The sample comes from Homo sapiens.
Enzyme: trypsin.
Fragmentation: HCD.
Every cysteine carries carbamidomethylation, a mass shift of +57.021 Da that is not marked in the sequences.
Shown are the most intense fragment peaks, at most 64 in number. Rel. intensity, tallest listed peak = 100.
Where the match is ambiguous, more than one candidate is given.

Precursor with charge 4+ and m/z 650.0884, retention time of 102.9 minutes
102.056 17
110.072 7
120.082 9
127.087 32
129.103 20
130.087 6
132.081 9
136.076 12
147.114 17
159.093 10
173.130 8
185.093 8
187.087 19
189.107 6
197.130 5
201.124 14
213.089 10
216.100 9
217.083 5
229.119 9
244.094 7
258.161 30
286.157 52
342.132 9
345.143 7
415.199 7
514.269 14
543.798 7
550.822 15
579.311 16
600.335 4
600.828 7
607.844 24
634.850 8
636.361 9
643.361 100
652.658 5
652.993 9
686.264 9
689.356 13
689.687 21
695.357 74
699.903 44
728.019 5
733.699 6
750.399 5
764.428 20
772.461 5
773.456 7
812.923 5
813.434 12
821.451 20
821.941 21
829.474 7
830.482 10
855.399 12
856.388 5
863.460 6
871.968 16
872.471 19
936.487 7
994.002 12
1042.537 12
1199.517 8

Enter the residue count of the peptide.
22 residues.

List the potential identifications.
VWLDPN(+0.98)ETNEIANANSRQQIRK
Posterior probability: 0.90
Could also be: VWLDPNETN(+0.98)EIANANSRQQIRK, probability 0.05
The site of the modification is ambiguous.

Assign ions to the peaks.
- imm(E), 102.056
- y1-18, 129.103
- y1-17, 130.087
- y1, 147.114
- imm(W), 159.093
- internal DP-28, 185.093
- internal LD-28, 201.124
- internal DP, 213.089
- internal TN, 216.100
- internal LD, 229.119
- internal NE, 244.094
- a2, 258.161
- b2, 286.157
- internal PN(+0.98)E, 342.132
- internal ETN, 345.143
- internal WLD, 415.199
- b4, 514.269
- y9^2+, 550.822
- y10^2+, 607.844
- y11-17^2+, 634.850
- y11^2+, 643.361
- internal PN(+0.98)ETNE, 686.264
- y18^3+, 695.357
- y12^2+, 699.903
- y19^3+, 733.699
- y13^2+, 764.428
- y14-17^2+, 812.923
- y14^2+, 821.451
- b7, 855.399
- y15-17^2+, 863.460
- y15^2+, 871.968
- y15^2+ isotope, 872.471
- y16^2+, 936.487
- y17^2+, 994.002
- y18^2+, 1042.537
- b10, 1199.517

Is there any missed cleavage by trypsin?
2 altogether: after R17 and R21.

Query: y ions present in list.
y1, y9, y10, y11, y12, y13, y14, y15, y16, y17, y18 and y19.

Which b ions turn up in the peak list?
b2, b4, b7 and b10.

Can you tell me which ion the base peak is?
The annotation at m/z 643.361 is y11^2+, which stands for the last 11 residues (ANANSRQQIRK), charge 2+.